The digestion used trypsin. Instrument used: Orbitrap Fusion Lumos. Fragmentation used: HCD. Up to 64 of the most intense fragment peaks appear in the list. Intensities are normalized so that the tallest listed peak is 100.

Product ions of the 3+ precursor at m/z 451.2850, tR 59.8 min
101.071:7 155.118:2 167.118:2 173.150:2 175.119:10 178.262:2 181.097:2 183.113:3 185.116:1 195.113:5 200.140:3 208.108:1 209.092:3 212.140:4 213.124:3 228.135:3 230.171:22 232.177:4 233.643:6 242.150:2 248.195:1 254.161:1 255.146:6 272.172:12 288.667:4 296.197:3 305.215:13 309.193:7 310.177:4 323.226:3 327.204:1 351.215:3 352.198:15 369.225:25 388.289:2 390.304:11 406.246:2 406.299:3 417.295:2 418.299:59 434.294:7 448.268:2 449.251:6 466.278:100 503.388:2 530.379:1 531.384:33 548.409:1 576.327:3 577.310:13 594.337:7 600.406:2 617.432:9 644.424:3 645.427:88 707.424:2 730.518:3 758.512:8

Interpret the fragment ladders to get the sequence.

Precursor at m/z 451.2850 and 3+, hence neutral mass 1350.833 Da.

The y series is read from the C-terminus and starts from water plus a proton (19.018):
y1 175.119: +156.101 = R
y2 272.172: +97.053 = P
y3 369.225: +97.053 = P
y4 466.278: +97.053 = P
y5 594.337: +128.059 = Q
y6 707.424: +113.087 = L/I
How far from the last y ion to MH+? 644.42 = residues not identified by this step

b series | from N-terminus | start H+ (1.007):
b1 418.299: +417.292 = L/I with the terminal +304.21
b2 531.384: +113.085 = L/I
b3 645.427: +114.043 = N
b4 758.512: +113.085 = L/I

The matching peptide is [TMTpro]-LLNIQPPPR; 1350.831 Da is its calculated mass. Telling L from I takes more than these masses.

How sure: 0.99
Fragment ions: 101.07 [Imm-Q]; 167.12 [PP-CO internal]; 175.12 [y1]; 185.12 [y3(2+)]; 195.11 [PP internal]; 200.14 [LN-CO internal]; 228.14 [LN internal]; 233.64 [y4(2+)]; 242.15 [IQ internal]; 254.16 [y2-H2O]; 255.15 [y2-NH3]; 272.17 [y2]; 305.22 [intact tag]; 351.22 [y3-H2O]; 352.20 [y3-NH3]; 369.23 [y3]; 390.30 [a1]; 418.30 [b1]; 448.27 [y4-H2O]; 449.25 [y4-NH3]; 466.28 [y4]; 503.39 [a2]; 531.38 [b2]; 577.31 [y5-NH3]; 594.34 [y5]; 617.43 [a3]; 645.43 [b3]; 707.42 [y6]; 730.52 [a4]; 758.51 [b4]